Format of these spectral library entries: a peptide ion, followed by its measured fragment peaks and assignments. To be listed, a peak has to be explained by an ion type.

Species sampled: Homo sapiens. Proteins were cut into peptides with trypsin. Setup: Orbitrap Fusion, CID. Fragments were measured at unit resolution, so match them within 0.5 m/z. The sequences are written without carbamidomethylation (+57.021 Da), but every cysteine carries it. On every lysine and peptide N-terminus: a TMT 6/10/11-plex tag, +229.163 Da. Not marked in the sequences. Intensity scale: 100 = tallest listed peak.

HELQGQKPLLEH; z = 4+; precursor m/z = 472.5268
640.13 : 79 [y9 2+]
608.36 : 43 [y5]
578.43 : 70 [b11 3+]
576.03 : 93 [y8 2+]
496.30 : 36 [b2]
483.40 : 17 [y6 2+]
427.37 : 100 [b7 3+ or y9 3+]
397.81 : 19 [b5 2+]
369.29 : 64 [b4 2+]
367.20 : 32 [b1]
155.98 : 19 [y1]
Conf.: 0.99

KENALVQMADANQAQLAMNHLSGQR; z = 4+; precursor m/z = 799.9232
1255.60 : 12 [y11 isotope]
1254.69 : 13 [y11]
1127.76 : 22 [y10 isotope]
1126.59 : 31 [y10]
1092.83 : 27 [b16 2+]
1042.69 : 20 [y19 2+]
1036.32 : 22 [b15 2+]
1014.55 : 56 [b5]
1013.55 : 46 [y9]
978.70 : 26 [y18 2+]
972.17 : 37 [b14 2+]
943.49 : 22 [y8 isotope]
942.47 : 38 [y8]
936.84 : 31 [b13 2+]
913.13 : 26 [y17 2+]
877.62 : 17 [y16 2+]
872.47 : 23 [b12 2+]
820.17 : 26 [y15 2+]
815.68 : 43 [b11 2+]
811.43 : 27 [y7]
780.11 : 83 [b10 2+]
722.66 : 54 [b9 2+]
697.35 : 21 [y6]
663.58 : 18 [y12 2+]
621.55 : 100 [b7 2+]
560.35 : 28 [y5]
557.42 : 77 [b6 2+]
451.39 : 20 [b4 2+]
447.32 : 36 [y4]
Conf.: 0.99

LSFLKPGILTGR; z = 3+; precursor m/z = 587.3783
793.92 : 10 [b11 2+]
765.28 : 11 [b10 2+]
713.42 : 47 [y7]
709.62 : 36 [y11 2+]
666.04 : 18 [y10 2+]
658.15 : 22 [b8 2+]
601.42 : 6 [b7 2+]
581.48 : 16 [parent-H2O 3+]
573.21 : 10 [b6 2+]
535.71 : 9 [y8 2+]
524.49 : 100 [b5 2+]
343.22 : 9 [b1]
Conf.: 0.99

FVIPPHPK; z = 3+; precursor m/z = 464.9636
590.41 : 16 [b3 isotope]
589.42 : 68 [b3]
476.33 : 6 [b2]
474.30 : 20 [y2 isotope]
473.38 : 100 [y2]
402.79 : 29 [y5 2+]
376.27 : 26 [y1]
343.75 : 46 [b4 2+]
Conf.: 0.99

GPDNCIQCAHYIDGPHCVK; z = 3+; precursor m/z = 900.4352
1773.83 : 13 [b13]
1245.62 : 32 [b9]
1207.45 : 28 [y18 2+]
1154.52 : 24 [y8]
1101.30 : 67 [y16 2+]
1041.49 : 43 [y7]
927.47 : 29 [y6 isotope]
926.52 : 100 [y6]
887.70 : 82 [b13 2+]
829.85 : 56 [b12 2+]
773.66 : 60 [b11 2+]
727.71 : 14 [y10 2+]
691.96 : 23 [b10 2+]
659.39 : 15 [y9 2+]
635.42 : 28 [y3]
499.27 : 49 [b3]
475.39 : 13 [y2]
440.08 : 14 [y9 3+]
376.18 : 13 [y1]
Conf.: 0.99